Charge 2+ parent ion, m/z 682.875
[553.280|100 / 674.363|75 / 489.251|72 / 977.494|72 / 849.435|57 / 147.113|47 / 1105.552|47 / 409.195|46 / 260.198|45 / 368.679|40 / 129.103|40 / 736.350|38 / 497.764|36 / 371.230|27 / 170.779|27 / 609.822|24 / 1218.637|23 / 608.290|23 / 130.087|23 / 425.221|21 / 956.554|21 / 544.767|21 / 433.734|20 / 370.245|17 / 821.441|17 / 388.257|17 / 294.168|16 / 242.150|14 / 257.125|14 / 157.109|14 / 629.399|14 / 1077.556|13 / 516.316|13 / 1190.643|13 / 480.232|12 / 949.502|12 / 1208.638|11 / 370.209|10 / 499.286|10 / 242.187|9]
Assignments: 147.113 (y1 +K), 260.198 (y2 +L), 388.257 (y3 +Q), 516.316 (y4 +Q), 629.399 (y5 +L), 956.554 (y8 +AQQ), 1208.638 (y10 +HD), 294.168 (b2 +RH), 409.195 (b3 +D), 480.232 (b4 +A), 608.290 (b5 +Q), 736.350 (b6 +Q), 368.679 (b6++), 849.435 (b7 +L), 425.221 (b7++), 977.494 (b8 +Q), 489.251 (b8++), 1105.552 (b9 +Q), 553.280 (b9++), 1218.637 (b10 +L), 609.822 (b10++), 129.103 (y1-H2O), 130.087 (y1-NH3), 242.187 (y2-H2O), 370.245 (y3-H2O), 371.230 (y3-NH3), 499.286 (y4-NH3), 544.767 (b9-NH3++), 821.441 (a7), 949.502 (a8), 1077.556 (a9), 1190.643 (a10), 674.363 (parent-NH3++), 242.150 (internal QL), 257.125 (internal QQ), 370.209 (internal QQL)
Suggested sequence: RHDAQQLQQLK
Confidence: secure, 99%
PTMs: none | Elemental formula: C57H97N21O18 | Explained intensity: 92% | Backbone bonds with an ion: 10 of 10 | Protein: Retinitis pigmentosa 9 protein (RP9, Q8TA86) | Location: 36-46 | Protein's organism: Homo sapiens

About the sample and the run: Organism of origin: Homo sapiens. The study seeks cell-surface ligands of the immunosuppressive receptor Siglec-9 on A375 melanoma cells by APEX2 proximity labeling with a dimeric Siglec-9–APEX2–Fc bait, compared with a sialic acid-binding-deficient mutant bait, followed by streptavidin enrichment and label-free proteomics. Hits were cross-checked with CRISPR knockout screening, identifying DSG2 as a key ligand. Recorded for this sample: strain: A375 melanoma cell line; material: cells; extract: streptavidin enrichment of biotinylated proteins. Peptides were produced with trypsin as the protease. Fragmentation by HCD; spectra measured on Q Exactive.